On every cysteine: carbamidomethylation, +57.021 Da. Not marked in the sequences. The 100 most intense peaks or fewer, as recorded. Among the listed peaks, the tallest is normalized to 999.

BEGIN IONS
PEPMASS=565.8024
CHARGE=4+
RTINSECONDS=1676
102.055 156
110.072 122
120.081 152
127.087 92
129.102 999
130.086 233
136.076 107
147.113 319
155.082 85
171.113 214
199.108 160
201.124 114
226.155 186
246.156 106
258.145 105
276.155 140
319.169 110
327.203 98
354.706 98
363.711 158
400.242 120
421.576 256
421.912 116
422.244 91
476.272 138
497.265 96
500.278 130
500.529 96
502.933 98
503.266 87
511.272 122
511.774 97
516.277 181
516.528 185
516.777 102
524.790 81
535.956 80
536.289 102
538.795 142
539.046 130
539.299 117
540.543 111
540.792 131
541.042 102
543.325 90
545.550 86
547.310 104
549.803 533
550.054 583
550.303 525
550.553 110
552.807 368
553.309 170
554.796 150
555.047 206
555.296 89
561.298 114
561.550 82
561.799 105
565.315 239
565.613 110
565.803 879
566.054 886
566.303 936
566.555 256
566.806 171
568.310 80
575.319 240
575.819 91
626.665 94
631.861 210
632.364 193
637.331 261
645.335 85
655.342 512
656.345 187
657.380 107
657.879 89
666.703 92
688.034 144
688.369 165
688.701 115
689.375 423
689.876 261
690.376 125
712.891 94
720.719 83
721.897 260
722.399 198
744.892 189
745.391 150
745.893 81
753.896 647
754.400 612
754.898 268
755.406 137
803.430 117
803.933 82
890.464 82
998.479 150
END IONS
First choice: TPKGPSSVEDIKAKM[Oxidation]QASIEK
Chance of being right: 99%
Chemical formula: C96H166N26O34S
Monoisotopic mass: 2259.1780 Da
Intensity explained: 82%
Taxon: Homo sapiens
Peak identities: imm(E) 102.055 | internal GP-CO 127.087 | y1-H2O 129.102 | y1-NH3 130.086 | y1 147.113 | internal GP 155.082 | a2 171.113 | b2 199.108 | internal SI 201.124 | internal PK 226.155 | y2-H2O 258.145 | y2 276.155 | b7-H2O 2+ 319.169 | b3 327.203 | y11 3+ 421.576 | y11 3+ M+1 421.912 | y11 3+ M+2 422.244 | y4 476.272 | y13 3+ 502.933 | y13 3+ M+1 503.266 | y9 2+ 511.272 | y9 2+ M+1 511.774 | y19 4+ 516.277 | y19 4+ M+1 516.528 | y19 4+ M+2 516.777 | y14 3+ 535.956 | y14 3+ M+1 536.289 | y20 4+ 540.543 | y20 4+ M+1 540.792 | y20 4+ M+2 541.042 | y5 547.310 | precursor-CH4SO 4+ 549.803 | precursor-CH4SO 4+ M+1 550.054 | precursor-CH4SO 4+ M+2 550.303 | precursor-CH4SO 4+ M+3 550.553 | precursor-H2O 4+ 561.298 | precursor-NH3 4+ 561.550 | precursor-NH3 4+ M+1 561.799 | precursor 4+ 565.803 | precursor 4+ M+1 566.054 | precursor 4+ M+2 566.303 | precursor 4+ M+3 566.555 | b6 568.310 | y10 2+ 575.319 | y10 2+ M+1 575.819 | y11 2+ 631.861 | y11 2+ M+1 632.364 | b7-H2O 637.331 | y18 3+ 645.335 | b7 655.342 | b7 M+1 656.345 | y12-CH4SO 2+ 657.380 | y12-CH4SO 2+ M+1 657.879 | y19 3+ 688.034 | y19 3+ M+1 688.369 | y19 3+ M+2 688.701 | y12 2+ 689.375 | y12 2+ M+1 689.876 | y12 2+ M+2 690.376 | y13-CH4SO 2+ 721.897 | y13-CH4SO 2+ M+1 722.399 | y13-H2O 2+ 744.892 | y13-H2O 2+ M+1 745.391 | y13-H2O 2+ M+2 745.893 | y13 2+ 753.896 | y13 2+ M+1 754.400 | y13 2+ M+2 754.898 | y13 2+ M+3 755.406 | y14 2+ 803.430 | y14 2+ M+1 803.933 | y16 2+ 890.464 | b10 998.479

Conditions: This sample is of Homo sapiens origin. The sample: strain: K562; material: nuclear fraction; extract: total protein; method: nanoLC-MS/MS Q Exactive Plus, data-dependent; fraction: unfractionated. Digested with trypsin. For these spectra the fragmentation method was HCD.